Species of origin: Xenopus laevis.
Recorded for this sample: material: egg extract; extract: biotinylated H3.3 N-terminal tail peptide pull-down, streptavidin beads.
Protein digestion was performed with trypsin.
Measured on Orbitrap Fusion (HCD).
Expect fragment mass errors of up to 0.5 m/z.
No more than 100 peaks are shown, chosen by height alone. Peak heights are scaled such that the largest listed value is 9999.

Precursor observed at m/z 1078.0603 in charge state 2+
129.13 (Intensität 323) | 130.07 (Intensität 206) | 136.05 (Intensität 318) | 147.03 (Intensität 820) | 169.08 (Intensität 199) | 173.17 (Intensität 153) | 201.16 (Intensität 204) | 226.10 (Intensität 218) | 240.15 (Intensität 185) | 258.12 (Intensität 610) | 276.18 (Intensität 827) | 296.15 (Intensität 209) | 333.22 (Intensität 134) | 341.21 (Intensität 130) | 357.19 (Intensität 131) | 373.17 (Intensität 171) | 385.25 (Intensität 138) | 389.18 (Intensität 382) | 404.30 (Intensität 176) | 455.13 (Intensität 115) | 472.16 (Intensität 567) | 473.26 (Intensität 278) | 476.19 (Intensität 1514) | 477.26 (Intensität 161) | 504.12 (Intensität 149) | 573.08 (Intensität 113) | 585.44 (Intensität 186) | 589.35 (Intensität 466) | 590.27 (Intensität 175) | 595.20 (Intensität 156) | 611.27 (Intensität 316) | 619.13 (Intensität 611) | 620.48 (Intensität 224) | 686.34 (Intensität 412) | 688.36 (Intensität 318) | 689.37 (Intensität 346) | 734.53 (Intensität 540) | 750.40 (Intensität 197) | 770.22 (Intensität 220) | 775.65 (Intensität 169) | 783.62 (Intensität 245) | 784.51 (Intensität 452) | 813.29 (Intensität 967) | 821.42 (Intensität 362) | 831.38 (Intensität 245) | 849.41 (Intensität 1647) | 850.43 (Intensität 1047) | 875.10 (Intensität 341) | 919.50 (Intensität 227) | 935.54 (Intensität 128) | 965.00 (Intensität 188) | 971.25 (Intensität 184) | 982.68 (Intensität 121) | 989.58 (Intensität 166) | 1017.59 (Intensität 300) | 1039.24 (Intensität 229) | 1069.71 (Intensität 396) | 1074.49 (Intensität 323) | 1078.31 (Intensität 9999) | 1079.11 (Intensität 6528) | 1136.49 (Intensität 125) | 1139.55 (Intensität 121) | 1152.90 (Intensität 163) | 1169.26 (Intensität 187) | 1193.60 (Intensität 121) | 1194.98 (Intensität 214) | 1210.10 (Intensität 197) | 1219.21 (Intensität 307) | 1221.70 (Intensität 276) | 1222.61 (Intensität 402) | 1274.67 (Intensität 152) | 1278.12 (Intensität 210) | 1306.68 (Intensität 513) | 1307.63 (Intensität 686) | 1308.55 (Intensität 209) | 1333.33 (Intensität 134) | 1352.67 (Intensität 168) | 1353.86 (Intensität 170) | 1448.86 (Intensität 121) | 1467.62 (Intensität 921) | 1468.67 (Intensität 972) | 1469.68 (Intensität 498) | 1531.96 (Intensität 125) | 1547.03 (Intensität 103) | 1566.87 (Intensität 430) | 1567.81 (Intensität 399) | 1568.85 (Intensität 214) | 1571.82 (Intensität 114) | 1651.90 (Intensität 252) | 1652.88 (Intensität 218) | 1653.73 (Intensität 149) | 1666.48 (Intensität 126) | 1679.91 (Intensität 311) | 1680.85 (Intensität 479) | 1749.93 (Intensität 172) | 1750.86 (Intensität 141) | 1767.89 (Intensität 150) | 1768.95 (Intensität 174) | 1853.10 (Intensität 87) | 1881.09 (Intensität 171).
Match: VRTDITYPAGFMDVISIEK
How sure: confident, 99%
Modified residues: none; Molecular formula: C97H155N23O30S; Calculated monoisotopic mass: 2154.1031 Da; Intensity explained: 34%; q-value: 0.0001
What each peak is: y1 at 147.03; y2 at 276.18; y3 at 389.18; y4 at 476.19; y5 at 589.35; y6 at 688.36; y12 at 1306.68; y13 at 1469.68; b3 at 357.19; b4 at 472.16; b5 at 585.44; b6 at 686.34; b7 at 849.41; b9 at 1017.59; b10 at 1074.49; b11 at 1221.70; b11²⁺ at 611.27; b12 at 1352.67; b13 at 1467.62; b13²⁺ at 734.53; b15 at 1679.91; y1-H2O at 129.13; y2-H2O at 258.12; b4-NH3 at 455.13; b7-H2O at 831.38; a7 at 821.42; a11 at 1193.60; imm. Y at 136.05; y4 isotope at 477.26; y5 isotope at 590.27; b7 isotope at 850.43; b12 isotope at 1353.86; b13 isotope at 1468.67